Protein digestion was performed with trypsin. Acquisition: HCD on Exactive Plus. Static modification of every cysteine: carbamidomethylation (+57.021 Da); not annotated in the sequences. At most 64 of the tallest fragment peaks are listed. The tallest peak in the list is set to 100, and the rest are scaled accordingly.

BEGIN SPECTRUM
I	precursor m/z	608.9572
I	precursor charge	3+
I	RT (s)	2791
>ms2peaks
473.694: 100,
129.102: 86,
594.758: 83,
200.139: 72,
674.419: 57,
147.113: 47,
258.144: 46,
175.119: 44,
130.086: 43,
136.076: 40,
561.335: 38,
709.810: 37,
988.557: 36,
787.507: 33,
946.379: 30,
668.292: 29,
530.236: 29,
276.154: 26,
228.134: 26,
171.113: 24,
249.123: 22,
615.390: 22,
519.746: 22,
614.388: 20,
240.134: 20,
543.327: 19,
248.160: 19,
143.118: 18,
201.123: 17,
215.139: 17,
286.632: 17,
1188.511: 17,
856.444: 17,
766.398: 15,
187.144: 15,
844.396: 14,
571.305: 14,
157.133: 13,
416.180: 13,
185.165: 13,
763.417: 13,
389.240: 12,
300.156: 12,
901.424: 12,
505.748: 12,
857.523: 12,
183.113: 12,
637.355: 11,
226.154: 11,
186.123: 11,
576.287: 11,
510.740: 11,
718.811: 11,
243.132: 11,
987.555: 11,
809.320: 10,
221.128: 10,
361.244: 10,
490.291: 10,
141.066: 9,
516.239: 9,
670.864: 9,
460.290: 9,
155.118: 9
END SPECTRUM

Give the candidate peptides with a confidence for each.
HYRDMQDIEFTIEK (99%)

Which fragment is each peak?
473.694 is b(7)(2+), 129.102 is y(1)-H2O, 594.758 is b(9)(2+), 147.113 is y(1), 258.144 is y(2)-H2O, 130.086 is y(1)-NH3, 136.076 is imm. Y, 709.810 is b(11)-H2O(2+), 946.379 is b(7), 668.292 is b(10)(2+), 530.236 is b(8)(2+), 276.154 is y(2), 249.123 is internal FT, 215.139 is internal TI, 286.632 is b(4)(2+), 1188.511 is b(9), 766.398 is y(6), 187.144 is internal TI-CO, 844.396 is y(13)(2+), 416.180 is b(6)(2+), 389.240 is y(3), 637.355 is y(5), 718.811 is b(11)(2+), 243.132 is internal IE, 221.128 is internal FT-CO, 490.291 is y(4)
Likely also present: IGEGKEDATHLITLATR [z=3] - 171.113 is b(2), 175.119 is y(1), 300.156 is b(3), 460.290 is y(4), 561.335 is y(5), 674.419 is y(6), 787.507 is y(7), 901.424 is b(9)